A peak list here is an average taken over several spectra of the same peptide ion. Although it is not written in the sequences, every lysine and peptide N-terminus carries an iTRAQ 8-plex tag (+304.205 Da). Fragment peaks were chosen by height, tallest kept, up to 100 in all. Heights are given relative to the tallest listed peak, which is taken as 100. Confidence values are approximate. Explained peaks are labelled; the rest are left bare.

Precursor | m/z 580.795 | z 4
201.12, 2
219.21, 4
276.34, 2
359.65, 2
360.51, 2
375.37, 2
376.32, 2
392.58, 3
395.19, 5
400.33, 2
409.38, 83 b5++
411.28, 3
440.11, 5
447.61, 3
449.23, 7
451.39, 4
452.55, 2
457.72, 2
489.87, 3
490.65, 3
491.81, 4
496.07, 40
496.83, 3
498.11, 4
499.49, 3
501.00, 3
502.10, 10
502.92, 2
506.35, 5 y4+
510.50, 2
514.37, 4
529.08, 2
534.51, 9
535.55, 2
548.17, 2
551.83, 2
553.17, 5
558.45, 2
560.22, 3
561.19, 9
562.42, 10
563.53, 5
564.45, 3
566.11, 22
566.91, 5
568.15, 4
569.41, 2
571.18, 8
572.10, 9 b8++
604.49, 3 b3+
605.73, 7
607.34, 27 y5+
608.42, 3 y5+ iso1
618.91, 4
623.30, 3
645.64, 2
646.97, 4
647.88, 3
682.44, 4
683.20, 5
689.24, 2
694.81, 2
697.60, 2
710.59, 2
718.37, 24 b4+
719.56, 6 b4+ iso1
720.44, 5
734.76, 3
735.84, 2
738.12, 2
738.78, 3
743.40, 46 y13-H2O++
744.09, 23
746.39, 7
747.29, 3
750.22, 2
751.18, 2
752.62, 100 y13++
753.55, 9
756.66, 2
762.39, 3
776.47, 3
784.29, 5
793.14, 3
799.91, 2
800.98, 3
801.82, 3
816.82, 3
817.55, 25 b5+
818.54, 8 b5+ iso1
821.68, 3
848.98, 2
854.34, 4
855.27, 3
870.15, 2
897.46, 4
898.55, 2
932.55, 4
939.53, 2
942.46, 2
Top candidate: ADLNVPLDDNQTITDDTR, 0.99
Mods: only the fixed ones
Elemental formula: C89[13C]7H158N27[15N]O38
Calculated monoisotopic mass: 2319.1497 Da
Bond coverage: 6 of 17
Protein: Phosphoglycerate kinase 1, chloroplastic (PGK1, Q9LD57)
Protein's organism: Arabidopsis thaliana
Stretches of unproven order: A1-L3, P6-D8, D9-I13, D15-R18

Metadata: Origin (species): Arabidopsis thaliana. The experiment used CID for fragmentation. Low-resolution MS/MS; allow 0.5 m/z on fragment masses.